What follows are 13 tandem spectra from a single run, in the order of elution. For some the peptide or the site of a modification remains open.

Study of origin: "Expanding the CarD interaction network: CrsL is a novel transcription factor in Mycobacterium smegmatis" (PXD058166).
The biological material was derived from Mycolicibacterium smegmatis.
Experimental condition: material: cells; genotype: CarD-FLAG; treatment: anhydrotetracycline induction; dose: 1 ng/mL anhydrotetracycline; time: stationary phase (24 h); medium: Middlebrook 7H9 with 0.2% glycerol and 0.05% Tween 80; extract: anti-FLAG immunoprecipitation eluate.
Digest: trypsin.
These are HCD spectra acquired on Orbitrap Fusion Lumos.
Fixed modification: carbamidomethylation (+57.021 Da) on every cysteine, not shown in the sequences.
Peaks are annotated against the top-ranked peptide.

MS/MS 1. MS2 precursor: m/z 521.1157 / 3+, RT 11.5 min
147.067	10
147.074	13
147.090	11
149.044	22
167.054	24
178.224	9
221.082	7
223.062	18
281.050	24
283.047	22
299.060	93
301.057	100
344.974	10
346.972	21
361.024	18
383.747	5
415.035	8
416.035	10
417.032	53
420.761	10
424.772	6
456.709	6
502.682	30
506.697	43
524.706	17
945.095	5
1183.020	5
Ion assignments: none
Proposed sequence: none found
Observed mass: 1560.325 Da

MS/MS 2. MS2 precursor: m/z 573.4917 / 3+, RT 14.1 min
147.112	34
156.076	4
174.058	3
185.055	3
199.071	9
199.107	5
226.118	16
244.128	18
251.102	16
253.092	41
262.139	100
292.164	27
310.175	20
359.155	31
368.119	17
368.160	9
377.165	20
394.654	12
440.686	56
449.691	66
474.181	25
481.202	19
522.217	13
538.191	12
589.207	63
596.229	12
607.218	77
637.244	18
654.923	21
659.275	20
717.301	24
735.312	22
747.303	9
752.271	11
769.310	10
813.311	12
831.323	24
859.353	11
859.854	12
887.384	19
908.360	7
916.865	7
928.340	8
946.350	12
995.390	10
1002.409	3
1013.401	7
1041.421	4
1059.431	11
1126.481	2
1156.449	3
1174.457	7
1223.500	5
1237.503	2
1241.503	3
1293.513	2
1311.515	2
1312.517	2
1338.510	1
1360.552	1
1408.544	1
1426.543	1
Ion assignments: none
Proposed sequence: none found
Observed mass: 1717.453 Da

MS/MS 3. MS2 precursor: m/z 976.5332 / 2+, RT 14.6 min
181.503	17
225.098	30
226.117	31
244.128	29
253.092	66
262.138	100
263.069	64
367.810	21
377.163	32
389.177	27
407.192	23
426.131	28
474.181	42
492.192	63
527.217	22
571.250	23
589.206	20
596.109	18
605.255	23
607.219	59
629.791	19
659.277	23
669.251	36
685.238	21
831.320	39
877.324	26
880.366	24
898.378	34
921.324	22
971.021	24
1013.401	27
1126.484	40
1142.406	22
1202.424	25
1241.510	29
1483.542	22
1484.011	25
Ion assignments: none
Proposed sequence: unknown
Observed mass: 1951.052 Da

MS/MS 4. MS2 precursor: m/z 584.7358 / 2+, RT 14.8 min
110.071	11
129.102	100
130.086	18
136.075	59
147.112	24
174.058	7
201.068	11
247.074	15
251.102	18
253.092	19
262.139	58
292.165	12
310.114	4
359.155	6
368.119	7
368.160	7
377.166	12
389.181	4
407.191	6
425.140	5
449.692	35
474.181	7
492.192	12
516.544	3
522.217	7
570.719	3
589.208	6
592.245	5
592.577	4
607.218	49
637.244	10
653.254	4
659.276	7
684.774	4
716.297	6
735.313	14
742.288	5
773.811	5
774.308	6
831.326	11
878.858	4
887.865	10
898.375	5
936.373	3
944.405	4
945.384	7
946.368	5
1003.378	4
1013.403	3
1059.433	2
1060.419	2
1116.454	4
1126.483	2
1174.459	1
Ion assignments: none
Proposed sequence: no confident match
Observed mass: 1167.457 Da

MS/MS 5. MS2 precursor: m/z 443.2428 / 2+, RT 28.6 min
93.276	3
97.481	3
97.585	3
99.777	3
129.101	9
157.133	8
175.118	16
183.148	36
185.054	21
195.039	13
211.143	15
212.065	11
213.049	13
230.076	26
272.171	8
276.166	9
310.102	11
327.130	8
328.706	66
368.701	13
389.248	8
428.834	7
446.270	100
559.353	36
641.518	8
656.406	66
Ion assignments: none
Proposed sequence: no confident match
Observed mass: 884.471 Da

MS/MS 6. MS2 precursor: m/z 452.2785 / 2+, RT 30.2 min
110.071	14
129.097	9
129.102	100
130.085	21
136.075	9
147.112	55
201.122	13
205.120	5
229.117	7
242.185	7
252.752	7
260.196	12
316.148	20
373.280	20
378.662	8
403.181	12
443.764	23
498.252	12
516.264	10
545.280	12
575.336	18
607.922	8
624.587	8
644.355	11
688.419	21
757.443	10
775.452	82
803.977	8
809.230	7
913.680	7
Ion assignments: y1 +K at 147.11, y2 +L at 260.20, y6 at 688.42, y7 +S at 775.45, b6 at 644.36, b7 +L at 757.44, y1-H2O at 129.10, y1-NH3 at 130.09, y2-H2O at 242.19, precursor-NH3++ at 443.76, VT internal at 201.12, LD internal at 229.12
Proposed sequence: KSVTLDLK, 0.80; anything else, 0.20
Observed mass: 902.542 Da

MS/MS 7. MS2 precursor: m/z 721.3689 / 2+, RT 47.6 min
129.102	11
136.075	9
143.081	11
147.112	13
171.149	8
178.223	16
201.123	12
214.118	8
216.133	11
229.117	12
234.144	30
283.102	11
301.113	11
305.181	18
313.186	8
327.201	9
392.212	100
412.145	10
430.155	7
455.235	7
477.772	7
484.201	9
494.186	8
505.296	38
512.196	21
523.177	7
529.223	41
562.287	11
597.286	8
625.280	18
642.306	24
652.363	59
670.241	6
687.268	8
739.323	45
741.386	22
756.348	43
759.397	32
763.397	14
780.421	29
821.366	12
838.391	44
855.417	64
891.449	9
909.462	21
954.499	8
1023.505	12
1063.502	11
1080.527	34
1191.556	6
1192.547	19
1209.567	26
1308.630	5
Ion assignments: none
Proposed sequence: unassigned
Observed mass: 1440.723 Da
Seems to contain ions of: LGEDNINVVEGNEQFISASK/3 at m/z 721.69, with y1 at 147.11, y2 at 234.14, y3 at 305.18, y4 at 392.21, y5 at 505.30, b5 at 529.22, b6 at 642.31, y6 at 652.36, b7 at 756.35, y7 at 780.42, b8 at 855.42, y8 at 909.46, y9 at 1023.51, y10 at 1080.53, y11 at 1209.57

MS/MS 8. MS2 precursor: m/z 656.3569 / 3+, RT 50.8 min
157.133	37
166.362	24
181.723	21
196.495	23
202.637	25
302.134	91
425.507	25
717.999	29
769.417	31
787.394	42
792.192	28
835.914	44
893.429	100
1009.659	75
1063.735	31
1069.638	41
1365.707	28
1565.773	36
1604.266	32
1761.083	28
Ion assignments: none
Proposed sequence: no peptide assigned
Observed mass: 1966.049 Da

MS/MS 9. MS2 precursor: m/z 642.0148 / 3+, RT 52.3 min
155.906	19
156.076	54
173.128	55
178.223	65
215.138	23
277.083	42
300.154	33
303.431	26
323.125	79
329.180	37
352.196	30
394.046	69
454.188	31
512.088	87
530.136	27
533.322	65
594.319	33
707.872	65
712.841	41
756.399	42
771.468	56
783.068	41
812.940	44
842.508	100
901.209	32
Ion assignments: y3 +PSP at 300.15, b13++ at 707.87, b14++ +P at 756.40, b15++ +L at 812.94
Proposed sequence: FRIGDDGRLVAVDPLPSP, 0.60; anything else, 0.40
Observed mass: 1923.023 Da

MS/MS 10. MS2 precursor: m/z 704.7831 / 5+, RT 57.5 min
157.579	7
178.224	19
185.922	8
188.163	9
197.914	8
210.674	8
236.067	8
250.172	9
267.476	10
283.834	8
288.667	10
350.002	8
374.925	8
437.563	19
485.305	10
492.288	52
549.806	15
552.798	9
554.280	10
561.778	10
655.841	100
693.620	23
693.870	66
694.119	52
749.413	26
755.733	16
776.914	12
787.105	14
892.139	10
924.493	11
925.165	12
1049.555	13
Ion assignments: none
Proposed sequence: no peptide assigned
Observed mass: 3518.879 Da

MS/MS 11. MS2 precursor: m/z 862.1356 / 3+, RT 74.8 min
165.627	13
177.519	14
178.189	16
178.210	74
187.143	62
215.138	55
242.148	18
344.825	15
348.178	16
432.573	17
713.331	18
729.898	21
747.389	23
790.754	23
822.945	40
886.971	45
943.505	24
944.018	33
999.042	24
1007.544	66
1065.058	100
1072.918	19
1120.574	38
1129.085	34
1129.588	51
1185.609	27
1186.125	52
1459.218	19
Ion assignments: none
Proposed sequence: unknown
Observed mass: 2583.385 Da

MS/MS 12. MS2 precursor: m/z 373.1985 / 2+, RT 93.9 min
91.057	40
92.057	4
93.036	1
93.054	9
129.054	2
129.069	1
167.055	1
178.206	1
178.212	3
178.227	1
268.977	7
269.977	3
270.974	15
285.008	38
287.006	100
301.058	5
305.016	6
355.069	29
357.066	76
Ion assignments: none
Proposed sequence: unassigned
Observed mass: 744.382 Da

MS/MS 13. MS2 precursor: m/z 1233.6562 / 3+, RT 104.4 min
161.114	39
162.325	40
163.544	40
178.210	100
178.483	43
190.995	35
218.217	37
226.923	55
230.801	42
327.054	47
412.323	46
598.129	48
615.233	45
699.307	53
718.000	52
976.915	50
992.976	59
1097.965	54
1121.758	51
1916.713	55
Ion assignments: none
Proposed sequence: no peptide assigned
Observed mass: 3697.947 Da